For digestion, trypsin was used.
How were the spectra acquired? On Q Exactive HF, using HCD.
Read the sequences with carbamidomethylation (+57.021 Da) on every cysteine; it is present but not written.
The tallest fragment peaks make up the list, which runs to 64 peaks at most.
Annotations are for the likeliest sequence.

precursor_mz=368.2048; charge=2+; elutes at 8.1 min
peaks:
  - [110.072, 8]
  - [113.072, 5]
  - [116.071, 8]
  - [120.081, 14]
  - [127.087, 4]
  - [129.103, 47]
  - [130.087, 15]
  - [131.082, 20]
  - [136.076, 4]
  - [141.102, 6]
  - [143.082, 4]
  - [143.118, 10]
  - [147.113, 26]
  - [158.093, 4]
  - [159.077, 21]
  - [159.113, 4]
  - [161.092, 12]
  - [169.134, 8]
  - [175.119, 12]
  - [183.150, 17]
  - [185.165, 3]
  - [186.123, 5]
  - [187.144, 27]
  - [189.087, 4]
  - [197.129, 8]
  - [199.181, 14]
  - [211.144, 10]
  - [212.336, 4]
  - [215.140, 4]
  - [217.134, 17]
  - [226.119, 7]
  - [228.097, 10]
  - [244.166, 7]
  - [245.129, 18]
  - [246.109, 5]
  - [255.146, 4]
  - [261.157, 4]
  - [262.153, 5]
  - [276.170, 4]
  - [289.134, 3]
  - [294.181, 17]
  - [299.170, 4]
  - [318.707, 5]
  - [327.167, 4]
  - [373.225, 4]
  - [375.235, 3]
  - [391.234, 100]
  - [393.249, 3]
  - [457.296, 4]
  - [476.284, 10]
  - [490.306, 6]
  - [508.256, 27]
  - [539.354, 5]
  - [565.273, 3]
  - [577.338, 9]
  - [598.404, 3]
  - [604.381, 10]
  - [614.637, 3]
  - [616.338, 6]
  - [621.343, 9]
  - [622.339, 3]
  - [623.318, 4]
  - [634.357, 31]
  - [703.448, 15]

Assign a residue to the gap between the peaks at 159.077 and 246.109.
The gap is 87.032, which matches serine (S), residue mass 87.032.

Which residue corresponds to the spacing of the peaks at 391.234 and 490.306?
Gap: 99.072 | Match: valine (V) | Residue mass: 99.068

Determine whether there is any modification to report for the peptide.
No, none.

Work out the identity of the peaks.
y1: 147.113
y2: 294.181
y3: 391.234
y4: 490.306
y5: 577.338
y6: 634.357
b2: 159.077
b3: 246.109
y1-18: 129.103
y1-17: 130.087
y2-18: 276.170
y3-18: 373.225
b3-18: 228.097
b4-18: 327.167
a2: 131.082
internal VP-28: 169.134
internal VP: 197.129
internal PF-28: 217.134
internal PF: 245.129
immonium F: 120.081

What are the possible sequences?
TGSVPFK 99%